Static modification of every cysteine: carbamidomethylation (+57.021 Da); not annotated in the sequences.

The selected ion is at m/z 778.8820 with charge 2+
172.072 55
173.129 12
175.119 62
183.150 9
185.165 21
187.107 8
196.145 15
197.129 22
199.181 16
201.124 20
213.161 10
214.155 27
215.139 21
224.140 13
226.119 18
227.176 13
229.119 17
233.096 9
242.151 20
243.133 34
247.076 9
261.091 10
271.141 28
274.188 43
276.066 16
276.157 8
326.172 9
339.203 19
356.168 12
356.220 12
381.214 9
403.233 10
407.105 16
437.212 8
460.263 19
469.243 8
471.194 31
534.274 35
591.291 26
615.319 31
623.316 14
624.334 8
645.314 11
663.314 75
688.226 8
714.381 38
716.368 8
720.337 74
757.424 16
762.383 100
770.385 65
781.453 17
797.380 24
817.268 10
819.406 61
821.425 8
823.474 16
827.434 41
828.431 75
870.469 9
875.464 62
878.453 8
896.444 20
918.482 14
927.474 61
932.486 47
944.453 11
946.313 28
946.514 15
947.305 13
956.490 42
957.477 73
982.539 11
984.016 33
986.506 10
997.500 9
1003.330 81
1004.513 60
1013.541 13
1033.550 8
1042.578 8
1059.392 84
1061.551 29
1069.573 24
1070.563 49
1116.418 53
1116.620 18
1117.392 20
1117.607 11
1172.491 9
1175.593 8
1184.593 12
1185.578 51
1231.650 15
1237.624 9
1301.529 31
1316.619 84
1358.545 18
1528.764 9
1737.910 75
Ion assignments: 175.12 -> y1 +R; 274.19 -> y2 +V; 460.26 -> y3 +W; 770.39 -> y5 +FY; 827.43 -> y6 +G; 1184.59 -> y9 +DLE; 242.15 -> b2 +QL; 224.14 -> b2-H2O; 356.17 -> b3-NH3; 471.19 -> b4-NH3; 214.16 -> a2
Candidates:
#1 QLMDLEGFYWVR	0.90
Formula: C73H105N17O19S
Calculated monoisotopic mass: 1555.7493 Da
Precursor error: +0.1 ppm
Matched intensity: 13%
Source protein: Transketolase family protein (HWQ14_12040, A0A7H8UEM6)
Species: Enterobacter cloacae
Precursor neutral mass: 1555.749 Da
Order taken from the database: Q1-L2, D4-E6, F8-Y9

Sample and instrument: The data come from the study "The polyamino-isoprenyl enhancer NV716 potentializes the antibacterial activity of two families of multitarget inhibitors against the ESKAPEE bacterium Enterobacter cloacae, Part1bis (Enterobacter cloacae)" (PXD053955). Sample source (organism): Enterobacter cloacae. The study tests whether the membrane-permeabilizing enhancer NV716 lets oxadiazolone (OX) and cyclipostin/cyclophostin (CyC) inhibitors act on Enterobacter cloacae. It identifies their protein targets by click-chemistry activity-based protein profiling. Cultures were treated with alkyne probes iBPyneOX or CyC32yne plus NV716, or DMSO plus NV716 as the control. Biotin-clicked proteins were enriched on streptavidin and compared by label-free quantification. Recorded for this sample: strain: ATCC 23355; material: cell lysate; extract: streptavidin enrichment of click-labelled proteins. Digestion of the proteins employed trypsin. Run on Q Exactive Plus. Note that fragments of known charge are reported as if singly charged.